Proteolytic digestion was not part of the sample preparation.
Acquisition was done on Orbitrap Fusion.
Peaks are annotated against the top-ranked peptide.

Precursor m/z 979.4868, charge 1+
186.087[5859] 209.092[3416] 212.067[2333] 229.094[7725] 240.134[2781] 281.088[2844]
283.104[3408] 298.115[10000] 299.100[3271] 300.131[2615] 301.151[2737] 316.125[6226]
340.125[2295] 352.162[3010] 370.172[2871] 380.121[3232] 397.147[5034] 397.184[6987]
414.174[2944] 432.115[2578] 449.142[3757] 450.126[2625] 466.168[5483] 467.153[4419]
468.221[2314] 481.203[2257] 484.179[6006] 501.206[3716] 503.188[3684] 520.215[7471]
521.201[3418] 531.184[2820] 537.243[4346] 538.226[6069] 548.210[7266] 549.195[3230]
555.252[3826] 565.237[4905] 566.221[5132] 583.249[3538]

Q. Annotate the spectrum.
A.
b2 +GQ	186.087
b3 +N	300.131
b4 +N	414.174
b5 +S	501.206
b4-NH3	397.147
b5-NH3	484.179
b6-NH3	583.249

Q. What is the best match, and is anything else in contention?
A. GQNNSVFTL (0.98)

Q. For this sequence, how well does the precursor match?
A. theoretical_mz=979.4843; error=+2.5 ppm.

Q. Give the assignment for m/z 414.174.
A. m/z 414.174 is identified as b4, representing the first 4 residues (GQNN), charge 1+.

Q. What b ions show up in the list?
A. b2, b3, b4 and b5.